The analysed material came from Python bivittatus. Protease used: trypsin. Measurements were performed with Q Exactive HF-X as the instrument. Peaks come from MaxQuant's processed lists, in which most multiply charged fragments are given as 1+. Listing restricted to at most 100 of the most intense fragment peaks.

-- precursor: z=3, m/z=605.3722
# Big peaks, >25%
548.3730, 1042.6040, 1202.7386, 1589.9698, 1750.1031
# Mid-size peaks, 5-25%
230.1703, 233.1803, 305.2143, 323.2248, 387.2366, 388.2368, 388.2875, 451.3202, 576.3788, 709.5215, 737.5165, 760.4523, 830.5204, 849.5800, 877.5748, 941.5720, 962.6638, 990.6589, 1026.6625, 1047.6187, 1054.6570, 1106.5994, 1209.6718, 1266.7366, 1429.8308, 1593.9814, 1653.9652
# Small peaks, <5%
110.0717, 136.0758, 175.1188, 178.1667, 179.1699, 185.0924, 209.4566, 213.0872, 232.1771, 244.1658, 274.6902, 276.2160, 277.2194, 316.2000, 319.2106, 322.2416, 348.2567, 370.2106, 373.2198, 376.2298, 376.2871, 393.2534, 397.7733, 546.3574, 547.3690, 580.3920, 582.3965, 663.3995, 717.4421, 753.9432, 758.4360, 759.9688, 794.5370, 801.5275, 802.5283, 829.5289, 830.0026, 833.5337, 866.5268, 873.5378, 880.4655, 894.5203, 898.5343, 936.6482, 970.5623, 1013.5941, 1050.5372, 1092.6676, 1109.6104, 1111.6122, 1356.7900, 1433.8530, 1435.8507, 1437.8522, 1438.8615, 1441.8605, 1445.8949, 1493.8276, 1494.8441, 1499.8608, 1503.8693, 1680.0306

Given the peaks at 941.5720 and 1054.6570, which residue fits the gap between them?
Gap: 113.0850 | Match: leucine or isoleucine (L/I) | Residue mass: 113.0841

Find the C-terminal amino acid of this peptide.
Lysine, symbol K.

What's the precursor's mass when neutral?
Neutral mass = 3 × (m/z − 1.00728) = 1813.095 Da.

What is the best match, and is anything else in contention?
{"[+304.2071]-K[+304.2071]GM[+15.9949]LPDPK[+304.2071]": "99%"}

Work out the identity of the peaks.
548.3730 [y2] | 1202.7386 [b6-64] | 760.4523 [y4] | 990.6589 [b4-64] | 1266.7366 [b6] | 877.5748 [b3-64] | 451.3202 [y1] | 941.5720 [b3] | 305.2143 [tag ion] | 1054.6570 [b4] | 1026.6625 [a4] | 737.5165 [b1] | 709.5215 [a1] | 1013.5941 [y7-64] | 873.5378 [y5] | 663.3995 [y3] | 397.7733 [b2^2+] | 274.6902 [y2^2+] | 794.5370 [b2]

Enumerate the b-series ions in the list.
b1, b2, b3, b4 and b6.

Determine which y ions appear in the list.
y1, y2, y3, y4 and y5.

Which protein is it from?
ADP/ATP translocase (SLC25A4, A0A9F2KVX0), residues 199 to 206; number of other genes with the same peptide: 1.